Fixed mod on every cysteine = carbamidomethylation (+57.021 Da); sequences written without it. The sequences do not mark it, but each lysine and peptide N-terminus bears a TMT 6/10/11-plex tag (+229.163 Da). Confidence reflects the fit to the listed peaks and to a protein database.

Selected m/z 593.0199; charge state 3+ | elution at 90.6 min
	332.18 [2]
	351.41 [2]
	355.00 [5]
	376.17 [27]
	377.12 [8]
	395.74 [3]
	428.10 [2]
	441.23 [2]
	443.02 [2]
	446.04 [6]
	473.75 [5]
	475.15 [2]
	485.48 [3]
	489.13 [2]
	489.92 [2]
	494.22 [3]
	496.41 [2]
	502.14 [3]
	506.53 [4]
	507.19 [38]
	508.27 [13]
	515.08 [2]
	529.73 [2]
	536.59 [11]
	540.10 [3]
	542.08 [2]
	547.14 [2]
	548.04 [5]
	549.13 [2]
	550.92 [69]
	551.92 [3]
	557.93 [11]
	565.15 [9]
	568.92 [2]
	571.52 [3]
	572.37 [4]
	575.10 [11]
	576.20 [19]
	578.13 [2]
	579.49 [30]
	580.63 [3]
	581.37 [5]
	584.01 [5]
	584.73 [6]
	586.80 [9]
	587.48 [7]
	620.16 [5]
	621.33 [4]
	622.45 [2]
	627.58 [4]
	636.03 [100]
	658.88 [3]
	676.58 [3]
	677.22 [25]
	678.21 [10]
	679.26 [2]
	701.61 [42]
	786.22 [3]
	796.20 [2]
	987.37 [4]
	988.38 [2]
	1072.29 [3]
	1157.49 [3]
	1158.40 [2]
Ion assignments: y1 +K = 376.17, y2 +M = 507.19, y3 +I = 620.16, y4 +G = 677.22, y5++ +I = 395.74, b5 = 786.22, b7 +SN = 987.37, b7++ = 494.22, b8++ +I = 550.92, b9 +G = 1157.49, b9++ = 579.49, b10++ +I = 636.03, b11++ +M = 701.61, y8-H2O++ = 536.59, y1 M+1 = 377.12, y2 M+1 = 508.27, y4 M+1 = 678.21, b7 M+1 = 988.38, b9 M+1 = 1158.40
Top candidate: GWLTVSNIGIMK
Confidence: firm
Formula: C76[13C]8H139N17[15N]2O20S
Precursor mass error: +0.3 ppm
Explained intensity: 69%
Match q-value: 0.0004
Species: Mus musculus
Measured neutral mass: 1776.038 Da

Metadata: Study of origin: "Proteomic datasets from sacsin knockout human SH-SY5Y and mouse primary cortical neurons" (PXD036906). Sample origin: Mus musculus. Peptides were generated by digestion with trypsin. Frag. method: CID. Fragment tolerance: 0.5 m/z.